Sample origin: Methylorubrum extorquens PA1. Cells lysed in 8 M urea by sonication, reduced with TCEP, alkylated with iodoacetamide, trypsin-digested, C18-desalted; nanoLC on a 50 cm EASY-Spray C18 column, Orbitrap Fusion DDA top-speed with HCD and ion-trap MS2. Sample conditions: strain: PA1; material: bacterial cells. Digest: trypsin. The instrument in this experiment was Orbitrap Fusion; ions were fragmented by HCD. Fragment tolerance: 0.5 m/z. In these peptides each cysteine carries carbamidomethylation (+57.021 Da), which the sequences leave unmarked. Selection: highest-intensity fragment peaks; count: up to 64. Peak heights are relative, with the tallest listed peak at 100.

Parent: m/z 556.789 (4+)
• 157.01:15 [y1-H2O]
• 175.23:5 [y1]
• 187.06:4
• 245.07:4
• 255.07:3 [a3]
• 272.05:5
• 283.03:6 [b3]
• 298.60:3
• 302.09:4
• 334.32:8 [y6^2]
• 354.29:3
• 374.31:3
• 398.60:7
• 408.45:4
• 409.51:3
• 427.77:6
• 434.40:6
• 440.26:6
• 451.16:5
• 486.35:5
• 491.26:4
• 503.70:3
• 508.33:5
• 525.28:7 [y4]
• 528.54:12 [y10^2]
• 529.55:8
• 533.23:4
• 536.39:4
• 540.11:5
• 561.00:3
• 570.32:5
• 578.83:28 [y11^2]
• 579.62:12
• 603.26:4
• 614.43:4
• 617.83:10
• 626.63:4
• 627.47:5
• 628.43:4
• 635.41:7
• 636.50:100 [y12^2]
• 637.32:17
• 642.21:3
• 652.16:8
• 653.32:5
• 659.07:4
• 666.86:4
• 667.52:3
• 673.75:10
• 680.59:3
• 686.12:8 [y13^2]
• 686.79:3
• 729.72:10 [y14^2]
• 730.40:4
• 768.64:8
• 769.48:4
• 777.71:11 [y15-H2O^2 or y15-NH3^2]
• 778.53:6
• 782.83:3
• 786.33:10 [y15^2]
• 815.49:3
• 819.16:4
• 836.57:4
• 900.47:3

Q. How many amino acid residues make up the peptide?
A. 22 residues.

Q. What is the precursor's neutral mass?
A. The calculation (m/z − 1.00728) × 4 returns 2223.127 Da.

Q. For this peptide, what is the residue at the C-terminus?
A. R (arginine).

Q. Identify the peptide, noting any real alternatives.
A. GPQVTAVNSVDTSTAEAAPPRR - high